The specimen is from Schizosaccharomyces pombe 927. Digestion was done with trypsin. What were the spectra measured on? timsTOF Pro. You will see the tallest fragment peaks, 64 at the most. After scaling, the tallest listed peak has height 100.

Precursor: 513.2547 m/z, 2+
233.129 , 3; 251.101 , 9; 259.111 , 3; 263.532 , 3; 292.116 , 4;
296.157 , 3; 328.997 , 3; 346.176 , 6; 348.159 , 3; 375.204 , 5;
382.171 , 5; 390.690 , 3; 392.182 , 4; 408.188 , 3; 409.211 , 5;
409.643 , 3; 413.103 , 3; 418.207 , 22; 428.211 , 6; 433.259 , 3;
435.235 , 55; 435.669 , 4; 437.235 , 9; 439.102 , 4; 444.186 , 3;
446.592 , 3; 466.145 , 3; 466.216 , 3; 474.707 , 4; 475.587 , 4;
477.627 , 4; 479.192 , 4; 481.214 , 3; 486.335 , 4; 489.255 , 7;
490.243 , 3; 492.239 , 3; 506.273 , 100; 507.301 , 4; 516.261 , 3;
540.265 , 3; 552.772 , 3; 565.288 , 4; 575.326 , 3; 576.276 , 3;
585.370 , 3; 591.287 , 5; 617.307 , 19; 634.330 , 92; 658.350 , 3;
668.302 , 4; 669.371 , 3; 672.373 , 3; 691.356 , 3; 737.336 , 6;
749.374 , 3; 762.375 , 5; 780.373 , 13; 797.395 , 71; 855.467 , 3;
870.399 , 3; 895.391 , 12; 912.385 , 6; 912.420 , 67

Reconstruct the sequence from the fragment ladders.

From precursor m/z 513.2547 and charge 2+, the neutral mass comes to 1024.495 Da.

Start at 19.018 (water plus a proton) and follow the y series from the C-terminus:
y ion 435.235: +416.217 = a gap, left open
y ion 506.273: +71.038 = A
y ion 634.330: +128.057 = Q
y ion 797.395: +163.065 = Y
y ion 912.420: +115.025 = D
Last y ion to whole peptide (MH+): 113.08 = L/I

Sequence with mass gaps: LDYQA<416.217>. Leu and Ile weigh the same, so both are written L.

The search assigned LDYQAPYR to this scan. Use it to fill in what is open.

416.217: PYR, 416.217 by calculation
The peptide's calculated mass is 1024.498 Da.

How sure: 0.99
Ions assigned:
390.69: y6-17^2
392.18: b3
418.21: y3-17
435.24: y3
506.27: y4
617.31: y5-17
634.33: y5
780.37: y6-17
797.40: y6
895.39: y7-17
912.42: y7